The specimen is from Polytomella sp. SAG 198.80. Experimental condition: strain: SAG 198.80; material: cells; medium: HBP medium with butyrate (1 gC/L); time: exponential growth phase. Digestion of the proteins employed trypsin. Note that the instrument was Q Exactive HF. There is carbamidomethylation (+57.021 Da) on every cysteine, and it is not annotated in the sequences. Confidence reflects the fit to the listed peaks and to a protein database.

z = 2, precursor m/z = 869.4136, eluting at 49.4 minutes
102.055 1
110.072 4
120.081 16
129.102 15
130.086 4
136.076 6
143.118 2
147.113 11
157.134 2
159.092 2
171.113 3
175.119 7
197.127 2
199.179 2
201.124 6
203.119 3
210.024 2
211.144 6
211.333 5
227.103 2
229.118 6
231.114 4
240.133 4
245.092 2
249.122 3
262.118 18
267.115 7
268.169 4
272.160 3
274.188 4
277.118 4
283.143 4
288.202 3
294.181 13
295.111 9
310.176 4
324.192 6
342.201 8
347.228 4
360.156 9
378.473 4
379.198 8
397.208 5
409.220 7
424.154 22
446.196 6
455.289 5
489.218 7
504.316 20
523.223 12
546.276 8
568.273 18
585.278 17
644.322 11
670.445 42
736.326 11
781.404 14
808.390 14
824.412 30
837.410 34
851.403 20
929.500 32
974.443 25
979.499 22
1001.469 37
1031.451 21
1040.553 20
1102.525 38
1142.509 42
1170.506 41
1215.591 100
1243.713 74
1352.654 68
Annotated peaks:
m/z 102.055: Imm-E
m/z 120.081: Imm-F
m/z 129.102: y1-H2O
m/z 130.086: y1-NH3
m/z 147.113: y1
m/z 231.114: b2-CH4SO
m/z 267.115: a2
m/z 294.181: y2
m/z 295.111: b2
m/z 324.192: int EVL-H2O
m/z 342.201: int EVL
m/z 360.156: b3-CH4SO
m/z 424.154: b3
m/z 504.316: y4
m/z 523.223: b4
m/z 837.410: p-CH4SO++
m/z 1001.469: y8
m/z 1102.525: y9
m/z 1170.506: b10-CH4SO
Leading candidate: M[Oxidation]FEVLTSQMEPLFK, carrying a sodium ion in place of a proton (+21.982 Da) at an undetermined site, good, 90%
Precursor neutral mass: 1736.813 Da